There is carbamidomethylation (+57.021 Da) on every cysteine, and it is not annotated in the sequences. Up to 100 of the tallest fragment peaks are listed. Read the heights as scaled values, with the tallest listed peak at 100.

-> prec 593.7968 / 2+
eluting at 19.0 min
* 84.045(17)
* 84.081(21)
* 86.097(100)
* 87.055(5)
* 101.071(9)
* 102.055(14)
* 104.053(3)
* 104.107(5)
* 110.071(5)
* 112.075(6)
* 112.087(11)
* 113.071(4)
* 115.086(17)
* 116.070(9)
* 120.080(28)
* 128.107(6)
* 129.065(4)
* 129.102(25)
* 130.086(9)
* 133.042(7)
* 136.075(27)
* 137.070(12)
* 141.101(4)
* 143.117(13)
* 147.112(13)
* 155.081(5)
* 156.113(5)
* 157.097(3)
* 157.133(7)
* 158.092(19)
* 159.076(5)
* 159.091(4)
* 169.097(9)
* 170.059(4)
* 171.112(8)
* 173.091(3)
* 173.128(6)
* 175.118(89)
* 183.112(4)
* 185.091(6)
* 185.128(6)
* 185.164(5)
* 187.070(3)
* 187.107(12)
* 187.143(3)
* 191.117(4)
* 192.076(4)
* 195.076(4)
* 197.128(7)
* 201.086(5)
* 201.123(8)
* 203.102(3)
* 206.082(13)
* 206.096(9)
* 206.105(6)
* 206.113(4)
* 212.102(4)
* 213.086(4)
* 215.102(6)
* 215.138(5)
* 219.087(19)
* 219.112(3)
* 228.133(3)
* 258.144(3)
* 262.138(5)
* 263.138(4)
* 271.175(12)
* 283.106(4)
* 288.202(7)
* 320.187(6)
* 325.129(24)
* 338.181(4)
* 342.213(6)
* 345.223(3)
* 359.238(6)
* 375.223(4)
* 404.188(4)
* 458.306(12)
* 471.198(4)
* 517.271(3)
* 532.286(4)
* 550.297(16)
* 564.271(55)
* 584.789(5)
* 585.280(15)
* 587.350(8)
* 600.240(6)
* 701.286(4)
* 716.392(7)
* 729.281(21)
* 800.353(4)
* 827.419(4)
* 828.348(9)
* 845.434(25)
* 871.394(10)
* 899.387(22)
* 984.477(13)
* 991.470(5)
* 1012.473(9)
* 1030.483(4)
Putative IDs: {"RYEEEVALR + a sodium ion in place of a proton (+21.982 Da) (site open)": 0.90}
Precursor neutral mass: 1185.579 Da
Ion assignments:
84.045	Imm-E-H2O
86.097	Imm-L/I
102.055	Imm-E
112.087	Imm-R-NH3
136.075	Imm-Y
158.092	y_1-NH3+
175.118	y_1+
271.175	y_2-NH3+
288.202	y_2+
342.213	y_3-NH3+
359.238	y_3+
458.306	y_4+
471.198	b_3+
584.789	parent-H2O++
585.280	parent-NH3++
587.350	y_5+
600.240	b_4+
701.286	a_5+
716.392	y_6+
729.281	b_5+
800.353	a_6+
828.348	b_6+
871.394	a_7+
899.387	b_7+
984.477	a_8+
1012.473	b_8+
1030.483	y_8+

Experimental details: This sample is of Mus musculus origin. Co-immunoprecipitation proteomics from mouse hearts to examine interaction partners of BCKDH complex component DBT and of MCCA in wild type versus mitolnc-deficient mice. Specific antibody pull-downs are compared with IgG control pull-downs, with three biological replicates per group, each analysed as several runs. Sample details: genotype: wild type; treatment: anti-MCCA antibody pull-down. Digestion: trypsin. Spectra were acquired by HCD fragmentation; the instrument was Q Exactive.